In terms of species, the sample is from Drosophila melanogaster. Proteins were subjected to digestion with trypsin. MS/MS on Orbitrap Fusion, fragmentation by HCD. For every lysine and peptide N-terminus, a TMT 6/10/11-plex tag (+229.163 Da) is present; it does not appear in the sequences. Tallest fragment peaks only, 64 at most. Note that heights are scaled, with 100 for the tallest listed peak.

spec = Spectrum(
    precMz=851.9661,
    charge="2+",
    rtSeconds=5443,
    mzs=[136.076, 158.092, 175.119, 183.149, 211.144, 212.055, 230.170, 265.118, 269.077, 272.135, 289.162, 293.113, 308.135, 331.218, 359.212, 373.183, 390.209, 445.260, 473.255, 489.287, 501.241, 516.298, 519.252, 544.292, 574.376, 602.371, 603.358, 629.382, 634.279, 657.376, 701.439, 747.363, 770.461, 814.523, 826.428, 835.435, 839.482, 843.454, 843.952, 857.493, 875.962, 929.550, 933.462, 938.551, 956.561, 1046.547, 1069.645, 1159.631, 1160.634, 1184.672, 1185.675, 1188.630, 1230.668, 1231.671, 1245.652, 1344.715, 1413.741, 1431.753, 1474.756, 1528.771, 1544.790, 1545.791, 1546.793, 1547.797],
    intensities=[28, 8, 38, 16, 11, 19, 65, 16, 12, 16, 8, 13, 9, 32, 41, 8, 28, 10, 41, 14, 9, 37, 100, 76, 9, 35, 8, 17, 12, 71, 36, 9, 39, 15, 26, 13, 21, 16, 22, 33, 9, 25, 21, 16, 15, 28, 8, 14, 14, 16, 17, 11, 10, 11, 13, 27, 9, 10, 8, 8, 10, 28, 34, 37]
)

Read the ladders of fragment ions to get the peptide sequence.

For the precursor at m/z 851.9661 in charge state 2+, the neutral mass is 1701.918 Da.

y series, C-terminal end first, starting from the mass of water plus a proton (19.018):
y1 175.119: +156.101 = R
y2 289.162: +114.043 = N
y3 390.209: +101.047 = T
y4 519.252: +129.043 = E
y5 634.279: +115.027 = D
y6 747.363: +113.084 = L/I
y? 933.462: +186.099 = tentatively W, or S + V, order unknown
y? 1046.547: +113.085 = L/I
y? 1159.631: +113.084 = L/I
y? 1230.668: +71.037 = A
y? 1344.715: +114.047 = N
End of the y ladder to MH+: 358.21 = E with the terminal +229.16

In the b series, reading runs from the N-terminus and begins at a proton (1.007):
b1 359.212: +358.205 = E with the terminal +229.16
b2 473.255: +114.043 = N
b3 544.292: +71.037 = A
b4 657.376: +113.084 = L/I
b5 770.461: +113.085 = L/I
b6 857.493: +87.032 = S
b7 956.561: +99.068 = V
b8 1069.645: +113.084 = L/I
b9 1184.672: +115.027 = D

Calculated mass 1701.910 Da; matched peptide ENAILSVIDETNR. The steps do not tell L from I, so the letters chosen there are not shown by the ladders.

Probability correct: 99%
Annotated peaks: y1-NH3 = 158.09, y1 = 175.12, cleaved tag = 230.17, y2-NH3 = 272.14, y2 = 289.16, a1 = 331.22, b1 = 359.21, y3-NH3 = 373.18, y3 = 390.21, a2 = 445.26, b2 = 473.26, y4-H2O = 501.24, a3 = 516.30, y4 = 519.25, b3 = 544.29, a4 = 629.38, y5 = 634.28, b4 = 657.38, y6 = 747.36, b5 = 770.46, b6-H2O = 839.48, precursor-NH3²⁺ = 843.45, precursor-NH3²⁺+i = 843.95, b6 = 857.49, y8 = 933.46, b7-H2O = 938.55, b7 = 956.56, y9 = 1046.55, b8 = 1069.65, y10 = 1159.63, y10+i = 1160.63, b9 = 1184.67, b9+i = 1185.68, y11 = 1230.67, y11+i = 1231.67, y12 = 1344.72